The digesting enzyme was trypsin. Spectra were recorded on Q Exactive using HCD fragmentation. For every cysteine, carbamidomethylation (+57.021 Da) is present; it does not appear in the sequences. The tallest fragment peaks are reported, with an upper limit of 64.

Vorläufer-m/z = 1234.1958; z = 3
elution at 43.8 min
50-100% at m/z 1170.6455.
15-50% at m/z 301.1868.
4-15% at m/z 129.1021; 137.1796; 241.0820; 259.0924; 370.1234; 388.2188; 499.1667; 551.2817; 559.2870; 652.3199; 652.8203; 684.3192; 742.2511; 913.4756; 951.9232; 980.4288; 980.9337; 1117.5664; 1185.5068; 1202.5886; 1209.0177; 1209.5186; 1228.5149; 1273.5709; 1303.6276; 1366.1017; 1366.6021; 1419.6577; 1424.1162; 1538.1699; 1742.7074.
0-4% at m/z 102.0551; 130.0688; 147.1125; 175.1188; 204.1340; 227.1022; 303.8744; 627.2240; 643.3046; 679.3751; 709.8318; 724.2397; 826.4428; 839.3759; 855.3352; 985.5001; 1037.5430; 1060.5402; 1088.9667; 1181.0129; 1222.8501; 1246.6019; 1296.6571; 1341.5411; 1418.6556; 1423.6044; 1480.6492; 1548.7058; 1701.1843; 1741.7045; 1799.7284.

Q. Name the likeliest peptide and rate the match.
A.
1. (pyro)-QEEEQDLDGEKGPSSEGPEEEDGEGFSFKYSPGK (prob. 99%)

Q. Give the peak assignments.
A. 102.0551 -> Imm-E; 129.1021 -> y1-H2O+; 147.1125 -> y1+; 204.1340 -> y2+; 227.1022 -> int(PE); 241.0820 -> b2+; 259.0924 -> int(EE); 301.1868 -> y3+; 370.1234 -> b3+; 388.2188 -> y4+; 499.1667 -> b4+; 551.2817 -> y5+; 559.2870 -> y10++; 627.2240 -> b5+; 652.3199 -> y12++; 652.8203 -> y12++ isotope; 679.3751 -> y6+; 709.8318 -> y13++; 724.2397 -> b6-H2O+; 742.2511 -> b6+; 826.4428 -> y7+; 855.3352 -> b7+; 913.4756 -> y8+; 951.9232 -> y17++; 980.4288 -> y18++; 980.9337 -> y18++ isotope; 1060.5402 -> y9+; 1117.5664 -> y10+; 1209.0177 -> y23++; 1209.5186 -> y23++ isotope; 1228.5149 -> p-NH3+++; 1246.6019 -> y11+; 1303.6276 -> y12+; 1341.5411 -> b12+; 1366.1017 -> y26++; 1366.6021 -> y26++ isotope; 1418.6556 -> y13+; 1419.6577 -> y13+ isotope; 1423.6044 -> y27++; 1424.1162 -> y27++ isotope; 1741.7045 -> b16+; 1742.7074 -> b16+ isotope